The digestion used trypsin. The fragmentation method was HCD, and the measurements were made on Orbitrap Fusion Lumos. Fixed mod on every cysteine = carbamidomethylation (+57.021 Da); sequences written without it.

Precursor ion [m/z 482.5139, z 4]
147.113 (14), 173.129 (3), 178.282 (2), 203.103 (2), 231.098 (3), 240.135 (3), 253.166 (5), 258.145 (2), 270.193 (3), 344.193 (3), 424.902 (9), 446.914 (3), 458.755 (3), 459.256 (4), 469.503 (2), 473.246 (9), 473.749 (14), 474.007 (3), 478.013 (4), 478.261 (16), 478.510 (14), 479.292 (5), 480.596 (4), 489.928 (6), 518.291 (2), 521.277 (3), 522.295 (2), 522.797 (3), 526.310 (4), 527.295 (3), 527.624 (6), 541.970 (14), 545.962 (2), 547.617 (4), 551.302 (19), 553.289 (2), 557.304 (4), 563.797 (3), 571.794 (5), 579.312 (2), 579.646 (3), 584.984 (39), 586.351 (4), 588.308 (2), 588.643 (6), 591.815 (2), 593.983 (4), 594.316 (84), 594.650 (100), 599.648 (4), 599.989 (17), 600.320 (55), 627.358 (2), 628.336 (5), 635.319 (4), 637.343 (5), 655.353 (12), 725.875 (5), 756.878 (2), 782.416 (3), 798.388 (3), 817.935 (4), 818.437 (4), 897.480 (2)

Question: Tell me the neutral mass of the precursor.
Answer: Take the m/z, subtract 1.00728, multiply what remains by 4, and you get 1926.026 Da.

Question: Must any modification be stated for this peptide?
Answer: No, none.

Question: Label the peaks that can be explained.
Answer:
y1 147.113
y8+++ 344.193
y10+++ 424.902
y13+++ 553.289
b2 270.193
b4 526.310
b5 655.353
b7 897.480
b8++ 527.295
b9++ 591.815
b10+++ 446.914
b11+++ 489.928
b12+++ 527.624
b13+++ 551.302
b14+++ 594.316
y2-H2O 258.145
y9-NH3++ 571.794
y10-NH3++ 628.336
b2-NH3 253.166
b5-H2O 637.343
b8-H2O++ 518.291
b11-NH3++ 725.875
b12-NH3++ 782.416
b13-NH3++ 817.935
a5 627.358
p-H2O++++ 478.013
p-NH3++++ 478.261
p-NH3++++ M+1 478.510
b14+++ M+1 594.650
b13-NH3++ M+1 818.437

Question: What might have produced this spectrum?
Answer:
  LRQQEIERERELAEK (prob. 99%)